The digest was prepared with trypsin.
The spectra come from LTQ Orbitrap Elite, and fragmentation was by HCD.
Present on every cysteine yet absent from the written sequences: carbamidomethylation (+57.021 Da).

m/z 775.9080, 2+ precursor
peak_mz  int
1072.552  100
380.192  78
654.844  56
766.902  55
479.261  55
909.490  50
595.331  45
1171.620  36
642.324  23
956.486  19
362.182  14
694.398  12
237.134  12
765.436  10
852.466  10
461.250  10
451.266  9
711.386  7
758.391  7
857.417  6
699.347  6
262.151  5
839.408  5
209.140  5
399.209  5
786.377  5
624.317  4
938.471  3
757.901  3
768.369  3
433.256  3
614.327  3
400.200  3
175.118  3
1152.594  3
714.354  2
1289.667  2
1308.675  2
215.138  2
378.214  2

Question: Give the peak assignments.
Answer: y1+ +R (175.118); y2+ +S (262.151); y3+ +H (399.209); y5+ +PV (595.331); y6+ +V (694.398); y7+ +A (765.436); y8+ +S (852.466); y9+ +G (909.490); y10+ +Y (1072.552); y11+ +V (1171.620); y12+ +H (1308.675); y12++ (654.844); y13++ +L (711.386); b3+ +ELH (380.192); b4+ +V (479.261); b5+ +Y (642.324); b6+ +G (699.347); b7+ +S (786.377); b8+ +A (857.417); b9+ +V (956.486); b11+ +PV (1152.594); b12+ +H (1289.667); b3-H2O+ (362.182); b4-H2O+ (461.250); b5-H2O+ (624.317); b7-H2O+ (768.369); b8-H2O+ (839.408); b9-H2O+ (938.471); a2+ (215.138); a4+ (451.266); a5+ (614.327); p-H2O++ (766.902); HV-CO internal (209.140); HV internal (237.134); HVY internal (400.200); VPVH internal (433.256)

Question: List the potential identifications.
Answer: ELHVYGSAVPVHSR
Est. probability: 0.99

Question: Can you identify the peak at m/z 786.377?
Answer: The peak at m/z 786.377 is b7+: the first 7 residues (ELHVYGS), charge 1+.

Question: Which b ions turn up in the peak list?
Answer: b3, b4, b5, b6, b7, b8, b9, b11 and b12.

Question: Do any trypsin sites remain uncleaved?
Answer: The peptide contains none.